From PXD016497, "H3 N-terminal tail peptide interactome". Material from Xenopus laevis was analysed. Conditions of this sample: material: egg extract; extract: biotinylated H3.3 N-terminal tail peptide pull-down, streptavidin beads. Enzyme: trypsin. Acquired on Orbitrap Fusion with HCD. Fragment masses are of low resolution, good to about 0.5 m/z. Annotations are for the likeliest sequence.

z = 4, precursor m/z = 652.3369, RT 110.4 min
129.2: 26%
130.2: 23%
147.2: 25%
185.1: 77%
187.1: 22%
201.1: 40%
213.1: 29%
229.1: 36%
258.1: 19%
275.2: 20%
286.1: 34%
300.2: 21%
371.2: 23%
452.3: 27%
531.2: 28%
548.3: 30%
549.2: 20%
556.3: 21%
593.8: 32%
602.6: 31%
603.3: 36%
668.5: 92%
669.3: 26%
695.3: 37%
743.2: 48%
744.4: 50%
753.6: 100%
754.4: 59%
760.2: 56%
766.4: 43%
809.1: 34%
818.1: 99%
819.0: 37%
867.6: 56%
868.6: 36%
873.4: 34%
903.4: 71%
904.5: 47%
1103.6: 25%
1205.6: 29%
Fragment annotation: 147.2 y1; 275.2 y2; 548.3 y5; 695.3 y6; 766.4 y7; 903.4 y8; 452.3 y8^2; 1103.6 y10; 668.5 y12^2; 753.6 y14^2; 818.1 y15^2; 867.6 y16^2; 213.1 b2; 556.3 b5; 760.2 b7; 873.4 b8; 258.1 y2-17; 531.2 y5-17; 185.1 a2; 129.2 y1-18 or y2-18^2; 904.5 y8 13C
Candidates:
1. VINDNFGIVEGLMTTVHAFTATQK	0.99
Calculated monoisotopic mass: 2605.3210 Da
Mass error: -1.0 ppm
Cleavages seen: 14 of 23
Measured neutral mass: 2605.318 Da